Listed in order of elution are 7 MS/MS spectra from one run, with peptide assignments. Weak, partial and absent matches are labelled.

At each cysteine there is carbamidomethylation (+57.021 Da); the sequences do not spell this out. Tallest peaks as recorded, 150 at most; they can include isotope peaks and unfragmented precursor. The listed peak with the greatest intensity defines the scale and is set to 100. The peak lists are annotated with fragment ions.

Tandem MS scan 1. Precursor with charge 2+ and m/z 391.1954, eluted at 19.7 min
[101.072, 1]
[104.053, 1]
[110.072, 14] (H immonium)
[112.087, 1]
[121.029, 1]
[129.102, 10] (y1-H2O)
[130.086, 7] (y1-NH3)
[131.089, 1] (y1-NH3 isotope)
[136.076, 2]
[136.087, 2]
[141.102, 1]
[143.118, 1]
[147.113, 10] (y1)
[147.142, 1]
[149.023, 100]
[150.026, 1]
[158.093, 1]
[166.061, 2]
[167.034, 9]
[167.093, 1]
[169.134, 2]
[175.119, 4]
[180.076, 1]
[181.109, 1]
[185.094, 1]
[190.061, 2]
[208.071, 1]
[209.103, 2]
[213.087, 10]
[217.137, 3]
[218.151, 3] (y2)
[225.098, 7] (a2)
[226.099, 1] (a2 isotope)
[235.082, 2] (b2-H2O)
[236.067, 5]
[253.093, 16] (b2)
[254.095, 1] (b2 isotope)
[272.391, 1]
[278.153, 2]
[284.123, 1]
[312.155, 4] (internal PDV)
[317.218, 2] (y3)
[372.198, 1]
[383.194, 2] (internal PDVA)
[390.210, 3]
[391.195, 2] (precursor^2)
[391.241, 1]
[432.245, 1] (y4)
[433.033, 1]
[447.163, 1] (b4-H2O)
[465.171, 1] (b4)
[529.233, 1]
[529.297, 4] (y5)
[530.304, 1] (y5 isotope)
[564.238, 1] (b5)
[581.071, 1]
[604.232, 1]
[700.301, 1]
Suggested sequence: DHPDVAK
Probability correct: 99%
Elemental formula: C33H52N10O12; Matched intensity: 36%

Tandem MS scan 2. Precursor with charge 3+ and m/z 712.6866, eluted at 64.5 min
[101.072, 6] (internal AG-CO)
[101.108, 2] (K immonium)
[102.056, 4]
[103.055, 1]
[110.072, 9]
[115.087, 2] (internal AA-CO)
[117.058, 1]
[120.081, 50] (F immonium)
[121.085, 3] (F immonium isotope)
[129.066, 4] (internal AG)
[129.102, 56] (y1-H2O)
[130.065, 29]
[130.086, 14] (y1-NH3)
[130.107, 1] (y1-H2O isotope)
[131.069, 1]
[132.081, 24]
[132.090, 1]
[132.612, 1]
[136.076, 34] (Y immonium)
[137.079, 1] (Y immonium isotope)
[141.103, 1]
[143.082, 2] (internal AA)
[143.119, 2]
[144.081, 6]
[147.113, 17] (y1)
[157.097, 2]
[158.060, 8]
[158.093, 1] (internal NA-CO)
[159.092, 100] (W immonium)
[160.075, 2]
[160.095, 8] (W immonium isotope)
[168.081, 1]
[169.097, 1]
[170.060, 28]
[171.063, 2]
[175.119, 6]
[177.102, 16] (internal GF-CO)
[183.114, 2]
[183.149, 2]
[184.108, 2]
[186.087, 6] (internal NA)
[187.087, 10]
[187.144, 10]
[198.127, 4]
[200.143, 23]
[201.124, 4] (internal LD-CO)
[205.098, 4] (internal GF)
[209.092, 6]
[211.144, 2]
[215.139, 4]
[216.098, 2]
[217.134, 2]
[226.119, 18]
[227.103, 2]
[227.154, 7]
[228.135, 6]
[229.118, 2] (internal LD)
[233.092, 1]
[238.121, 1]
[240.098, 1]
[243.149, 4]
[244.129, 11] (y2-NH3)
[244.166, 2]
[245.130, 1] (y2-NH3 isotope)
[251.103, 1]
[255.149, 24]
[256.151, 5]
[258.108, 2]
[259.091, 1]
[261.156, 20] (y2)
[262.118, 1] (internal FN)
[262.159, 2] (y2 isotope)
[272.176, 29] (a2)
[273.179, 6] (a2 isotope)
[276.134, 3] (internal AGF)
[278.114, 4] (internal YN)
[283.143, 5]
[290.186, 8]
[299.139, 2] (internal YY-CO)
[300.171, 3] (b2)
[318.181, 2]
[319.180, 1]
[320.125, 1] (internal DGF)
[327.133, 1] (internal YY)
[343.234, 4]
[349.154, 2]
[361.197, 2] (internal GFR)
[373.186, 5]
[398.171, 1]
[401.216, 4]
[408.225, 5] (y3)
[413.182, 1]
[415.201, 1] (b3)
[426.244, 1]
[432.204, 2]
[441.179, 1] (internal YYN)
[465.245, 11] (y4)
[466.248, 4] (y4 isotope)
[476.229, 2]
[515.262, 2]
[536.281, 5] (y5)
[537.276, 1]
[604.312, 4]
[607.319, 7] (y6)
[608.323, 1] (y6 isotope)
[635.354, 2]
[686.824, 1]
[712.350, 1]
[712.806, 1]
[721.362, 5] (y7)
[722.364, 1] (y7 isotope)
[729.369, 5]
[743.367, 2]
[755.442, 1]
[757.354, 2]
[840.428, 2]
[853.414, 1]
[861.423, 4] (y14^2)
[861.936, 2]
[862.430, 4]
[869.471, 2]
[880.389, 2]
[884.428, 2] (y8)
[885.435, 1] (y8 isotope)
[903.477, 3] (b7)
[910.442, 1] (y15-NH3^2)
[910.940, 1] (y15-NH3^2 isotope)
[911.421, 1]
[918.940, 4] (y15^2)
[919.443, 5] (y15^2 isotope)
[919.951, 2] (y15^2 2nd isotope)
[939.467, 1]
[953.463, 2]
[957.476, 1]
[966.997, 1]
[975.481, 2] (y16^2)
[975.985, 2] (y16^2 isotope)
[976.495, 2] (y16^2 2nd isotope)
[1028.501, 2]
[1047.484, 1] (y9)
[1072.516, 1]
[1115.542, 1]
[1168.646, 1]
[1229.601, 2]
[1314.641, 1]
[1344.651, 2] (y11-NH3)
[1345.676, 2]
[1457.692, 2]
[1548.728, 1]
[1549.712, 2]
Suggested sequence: WLDGFRKWYYNAAGFNK
Probability correct: 99%
Elemental formula: C104H138N26O24; Matched intensity: 57%; From protein: Cytochrome b-c1 complex subunit 7 (Uqcrb, Q9D855)

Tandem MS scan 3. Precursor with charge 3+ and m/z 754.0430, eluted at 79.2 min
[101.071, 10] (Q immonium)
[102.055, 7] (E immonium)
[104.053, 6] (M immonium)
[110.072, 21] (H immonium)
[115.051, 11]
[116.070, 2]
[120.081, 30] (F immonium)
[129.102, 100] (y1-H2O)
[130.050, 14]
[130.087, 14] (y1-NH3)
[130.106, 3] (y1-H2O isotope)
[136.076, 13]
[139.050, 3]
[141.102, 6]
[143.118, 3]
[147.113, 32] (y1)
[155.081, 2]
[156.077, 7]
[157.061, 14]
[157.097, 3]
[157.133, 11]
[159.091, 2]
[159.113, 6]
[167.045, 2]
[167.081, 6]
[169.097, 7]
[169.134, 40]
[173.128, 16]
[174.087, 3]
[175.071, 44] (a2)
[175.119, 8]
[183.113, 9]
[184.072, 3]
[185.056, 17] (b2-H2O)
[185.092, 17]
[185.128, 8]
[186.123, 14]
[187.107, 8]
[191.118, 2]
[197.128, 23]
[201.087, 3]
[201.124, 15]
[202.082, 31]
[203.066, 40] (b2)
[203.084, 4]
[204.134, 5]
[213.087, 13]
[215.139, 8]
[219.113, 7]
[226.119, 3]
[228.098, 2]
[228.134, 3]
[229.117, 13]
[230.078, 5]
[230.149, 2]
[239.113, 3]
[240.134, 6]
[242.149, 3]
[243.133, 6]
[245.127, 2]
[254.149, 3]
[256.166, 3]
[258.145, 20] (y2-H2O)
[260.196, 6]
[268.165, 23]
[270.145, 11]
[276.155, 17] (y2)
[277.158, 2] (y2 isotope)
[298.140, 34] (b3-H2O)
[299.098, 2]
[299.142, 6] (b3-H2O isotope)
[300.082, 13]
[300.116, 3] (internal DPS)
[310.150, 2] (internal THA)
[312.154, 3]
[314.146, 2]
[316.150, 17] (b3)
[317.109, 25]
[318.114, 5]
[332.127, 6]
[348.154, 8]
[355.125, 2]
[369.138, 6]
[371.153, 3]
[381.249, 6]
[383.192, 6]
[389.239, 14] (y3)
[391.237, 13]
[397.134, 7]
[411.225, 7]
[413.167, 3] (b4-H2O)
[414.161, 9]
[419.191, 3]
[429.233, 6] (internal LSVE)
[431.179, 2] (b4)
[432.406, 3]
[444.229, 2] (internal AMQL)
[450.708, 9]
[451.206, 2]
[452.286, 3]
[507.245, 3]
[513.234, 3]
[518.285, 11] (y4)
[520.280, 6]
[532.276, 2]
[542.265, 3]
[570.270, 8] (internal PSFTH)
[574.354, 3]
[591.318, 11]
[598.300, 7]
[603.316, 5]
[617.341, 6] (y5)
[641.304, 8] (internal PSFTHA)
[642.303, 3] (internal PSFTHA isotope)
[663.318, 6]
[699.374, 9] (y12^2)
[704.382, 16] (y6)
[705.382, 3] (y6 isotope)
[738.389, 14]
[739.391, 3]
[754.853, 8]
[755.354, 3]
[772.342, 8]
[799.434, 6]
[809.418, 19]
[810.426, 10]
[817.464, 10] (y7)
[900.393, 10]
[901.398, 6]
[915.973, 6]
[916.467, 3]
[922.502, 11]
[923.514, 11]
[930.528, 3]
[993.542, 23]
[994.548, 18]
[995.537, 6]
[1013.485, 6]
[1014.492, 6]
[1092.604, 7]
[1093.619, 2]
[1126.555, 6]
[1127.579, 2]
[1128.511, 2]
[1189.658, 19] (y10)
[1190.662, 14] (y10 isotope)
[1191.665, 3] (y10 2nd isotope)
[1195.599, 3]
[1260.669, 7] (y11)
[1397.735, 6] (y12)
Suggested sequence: DSLDPSFTHAMQLLSVEIEK
Probability correct: 99%
Elemental formula: C99H158N24O34S; Matched intensity: 41%; From protein: KH domain-containing, RNA-binding, signal transduction-associated protein 1 (Khdrbs1, Q60749)
Further peaks fit a co-eluting peptide: SNDPVALAFAEMLK [z=2] - b2 202.082, y2 260.196, b3 317.109, y3 391.237, b4 414.161, b5 513.234, y4 520.280, y5 591.318, y6 738.389, y7 809.418, y8 922.502, y9 993.542, y10 1092.604

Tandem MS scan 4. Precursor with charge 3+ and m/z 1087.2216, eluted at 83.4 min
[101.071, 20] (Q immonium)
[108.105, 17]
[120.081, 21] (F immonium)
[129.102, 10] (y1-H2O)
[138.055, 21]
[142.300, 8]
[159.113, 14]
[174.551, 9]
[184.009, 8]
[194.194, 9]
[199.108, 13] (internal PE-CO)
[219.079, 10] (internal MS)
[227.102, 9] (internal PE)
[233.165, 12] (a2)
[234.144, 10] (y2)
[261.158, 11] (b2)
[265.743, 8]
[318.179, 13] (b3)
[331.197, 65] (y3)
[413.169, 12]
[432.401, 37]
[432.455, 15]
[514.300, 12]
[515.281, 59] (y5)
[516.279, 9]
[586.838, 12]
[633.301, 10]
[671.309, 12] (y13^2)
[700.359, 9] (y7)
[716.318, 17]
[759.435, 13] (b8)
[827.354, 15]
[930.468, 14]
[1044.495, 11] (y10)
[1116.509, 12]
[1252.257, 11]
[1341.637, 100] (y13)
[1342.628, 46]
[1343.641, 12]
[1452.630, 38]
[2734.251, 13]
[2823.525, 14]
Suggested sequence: LFGLGASLLTQASTLMSVQPEADTQGQPSPSK
Probability correct: 90%
Elemental formula: C141H231N37O49S; Matched intensity: 50%; From protein: Protein bassoon (Bsn, O88737)

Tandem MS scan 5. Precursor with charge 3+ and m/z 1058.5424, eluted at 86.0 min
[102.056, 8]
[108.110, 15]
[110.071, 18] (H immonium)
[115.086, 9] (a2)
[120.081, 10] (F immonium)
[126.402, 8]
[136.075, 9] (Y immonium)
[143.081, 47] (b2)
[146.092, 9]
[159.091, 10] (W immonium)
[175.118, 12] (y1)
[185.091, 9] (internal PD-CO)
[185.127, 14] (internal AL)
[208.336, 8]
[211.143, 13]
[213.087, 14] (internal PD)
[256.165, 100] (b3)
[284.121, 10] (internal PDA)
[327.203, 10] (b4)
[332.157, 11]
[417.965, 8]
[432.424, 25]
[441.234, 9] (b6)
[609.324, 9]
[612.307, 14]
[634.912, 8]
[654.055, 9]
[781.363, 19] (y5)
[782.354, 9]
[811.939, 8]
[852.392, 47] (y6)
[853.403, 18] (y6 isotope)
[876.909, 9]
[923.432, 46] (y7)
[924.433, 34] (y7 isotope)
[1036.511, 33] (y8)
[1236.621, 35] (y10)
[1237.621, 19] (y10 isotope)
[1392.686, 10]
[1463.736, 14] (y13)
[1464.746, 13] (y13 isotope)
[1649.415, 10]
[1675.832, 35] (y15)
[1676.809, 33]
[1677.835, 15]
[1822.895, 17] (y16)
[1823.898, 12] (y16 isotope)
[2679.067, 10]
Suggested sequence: AALAGGTTMILDHVFPDAGVSLLAAYEQWR
Probability correct: 90%
Elemental formula: C144H221N37O42S; Matched intensity: 71%; From protein: Dihydropyrimidinase-related protein 4 (Dpysl4, O35098)

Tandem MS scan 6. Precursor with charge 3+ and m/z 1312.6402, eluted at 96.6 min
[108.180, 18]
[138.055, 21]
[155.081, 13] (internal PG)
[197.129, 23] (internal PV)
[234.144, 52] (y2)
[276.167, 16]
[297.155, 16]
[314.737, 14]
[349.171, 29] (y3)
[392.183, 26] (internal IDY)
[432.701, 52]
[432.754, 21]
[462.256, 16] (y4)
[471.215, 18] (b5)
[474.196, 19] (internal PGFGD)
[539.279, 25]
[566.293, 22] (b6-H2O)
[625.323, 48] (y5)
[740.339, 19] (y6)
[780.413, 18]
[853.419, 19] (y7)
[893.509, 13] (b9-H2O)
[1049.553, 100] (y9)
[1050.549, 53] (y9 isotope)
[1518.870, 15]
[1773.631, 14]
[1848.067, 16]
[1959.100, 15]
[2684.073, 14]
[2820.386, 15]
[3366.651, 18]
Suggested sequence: EGGVQLLLTIVDTPGFGDAVDNSNCWQPVIDYIDSK
Probability correct: 60%

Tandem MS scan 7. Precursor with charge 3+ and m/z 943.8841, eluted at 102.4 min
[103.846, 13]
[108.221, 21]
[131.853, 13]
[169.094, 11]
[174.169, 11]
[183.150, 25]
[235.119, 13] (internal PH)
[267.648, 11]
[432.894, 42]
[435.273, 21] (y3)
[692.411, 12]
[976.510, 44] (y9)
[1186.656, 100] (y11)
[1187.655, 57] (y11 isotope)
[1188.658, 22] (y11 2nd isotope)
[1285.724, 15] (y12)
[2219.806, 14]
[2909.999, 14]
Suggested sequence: VGLVSALPHLVMTIIVPIGGQIADFLR
Probability correct: 60%

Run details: Organism of origin: Mus musculus. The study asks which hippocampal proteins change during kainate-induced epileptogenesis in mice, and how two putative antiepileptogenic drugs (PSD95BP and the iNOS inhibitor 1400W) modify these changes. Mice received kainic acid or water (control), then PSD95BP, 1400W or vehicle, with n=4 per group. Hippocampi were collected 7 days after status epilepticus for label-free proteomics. Recorded for this sample: strain: C57BL/6J; material: hippocampus; time: 7 days after status epilepticus induction. Digestion enzyme: trypsin. Instrument for these spectra: Q Exactive.